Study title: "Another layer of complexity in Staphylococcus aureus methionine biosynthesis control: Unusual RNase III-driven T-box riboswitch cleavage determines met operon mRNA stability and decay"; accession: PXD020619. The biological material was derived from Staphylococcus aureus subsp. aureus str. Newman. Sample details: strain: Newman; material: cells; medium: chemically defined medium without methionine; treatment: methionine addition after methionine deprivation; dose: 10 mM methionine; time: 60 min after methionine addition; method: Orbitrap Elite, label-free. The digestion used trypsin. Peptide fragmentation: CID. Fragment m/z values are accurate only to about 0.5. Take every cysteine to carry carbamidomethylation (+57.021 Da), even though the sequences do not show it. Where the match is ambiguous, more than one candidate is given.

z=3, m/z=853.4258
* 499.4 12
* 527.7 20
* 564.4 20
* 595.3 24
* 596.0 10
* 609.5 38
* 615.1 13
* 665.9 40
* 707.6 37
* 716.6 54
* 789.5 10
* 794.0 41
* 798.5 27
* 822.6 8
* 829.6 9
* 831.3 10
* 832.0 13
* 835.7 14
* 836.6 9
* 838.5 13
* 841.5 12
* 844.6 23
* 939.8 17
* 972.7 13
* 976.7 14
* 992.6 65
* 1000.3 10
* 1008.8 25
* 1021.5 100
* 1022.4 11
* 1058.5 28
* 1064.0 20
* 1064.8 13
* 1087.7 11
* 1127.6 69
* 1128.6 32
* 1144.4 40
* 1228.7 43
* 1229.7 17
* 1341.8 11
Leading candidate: M[+15.9949]FAHIT[-18.0106]VAQGYITPENATTEIPR
Estimated confidence: favoured
Neutral mass: 2557.256 Da
Labelled peaks:
* 499.4 12 b(9)++
* 527.7 20 b(10)++
* 564.4 20 y(10)++
* 595.3 24 n/a
* 596.0 10 n/a
* 609.5 38 b(11)++
* 615.1 13 y(11)++
* 665.9 40 b(12)++
* 707.6 37 b(13)-H2O++
* 716.6 54 y(6)+ or b(13)++
* 789.5 10 n/a
* 794.0 41 n/a
* 798.5 27 b(7)+
* 822.6 8 n/a
* 829.6 9 b(15)++
* 831.3 10 n/a
* 832.0 13 n/a
* 835.7 14 n/a
* 836.6 9 n/a
* 838.5 13 n/a
* 841.5 12 a(8)+
* 844.6 23 n/a
* 939.8 17 n/a
* 972.7 13 b(18)++
* 976.7 14 n/a
* 992.6 65 n/a
* 1000.3 10 n/a
* 1008.8 25 n/a
* 1021.5 100 n/a
* 1022.4 11 n/a
* 1058.5 28 n/a
* 1064.0 20 n/a
* 1064.8 13 n/a
* 1087.7 11 b(20)++
* 1127.6 69 y(10)+
* 1128.6 32 y(10)+ iso1
* 1144.4 40 b(21)++
* 1228.7 43 y(11)+
* 1229.7 17 y(11)+ iso1
* 1341.8 11 y(12)+